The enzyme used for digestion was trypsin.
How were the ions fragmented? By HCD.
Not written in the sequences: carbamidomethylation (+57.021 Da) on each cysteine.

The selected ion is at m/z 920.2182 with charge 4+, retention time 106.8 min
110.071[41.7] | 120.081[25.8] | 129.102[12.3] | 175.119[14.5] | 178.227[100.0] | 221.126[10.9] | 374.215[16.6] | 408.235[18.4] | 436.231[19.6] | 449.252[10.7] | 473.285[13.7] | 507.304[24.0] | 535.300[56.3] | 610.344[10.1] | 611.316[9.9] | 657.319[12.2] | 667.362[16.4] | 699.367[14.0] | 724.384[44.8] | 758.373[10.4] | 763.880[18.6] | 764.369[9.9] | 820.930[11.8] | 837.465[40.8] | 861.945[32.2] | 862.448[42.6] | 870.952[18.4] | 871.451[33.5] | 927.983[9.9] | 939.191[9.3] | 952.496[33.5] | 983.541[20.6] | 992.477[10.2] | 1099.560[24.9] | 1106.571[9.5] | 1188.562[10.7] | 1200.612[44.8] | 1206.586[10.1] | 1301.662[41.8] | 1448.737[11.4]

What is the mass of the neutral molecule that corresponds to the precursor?
The m/z less the proton mass (1.00728), all multiplied by 4, is 3676.844 Da.

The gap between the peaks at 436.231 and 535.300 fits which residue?
The gap comes to 99.069. The residue that fits is valine (V), residue mass 99.068.

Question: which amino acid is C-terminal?
R, that is, arginine.

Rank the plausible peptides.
{"LGQHVPTLHPTSEELTIAGM(ox)TFTTFDLGGHVQAR": "99%"}

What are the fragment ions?
110.071 = imm H, 120.081 = imm F, 175.119 = y1, 374.215 = y3, 408.235 = a4, 436.231 = b4, 449.252 = int PTLH, 473.285 = y4, 507.304 = a5, 535.300 = b5, 610.344 = y5, 667.362 = y6, 699.367 = b13^2, 724.384 = y7, 763.880 = b14^2, 837.465 = y8, 861.945 = b16-H2O^2, 862.448 = b16-NH3^2, 870.952 = b16^2, 871.451 = b16^2 iso1, 952.496 = y9, 983.541 = b9, 1099.560 = y10, 1106.571 = b21-H2O^2, 1200.612 = y11, 1301.662 = y12, 1448.737 = y13

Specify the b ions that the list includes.
b4, b5, b9, b13, b14 and b16.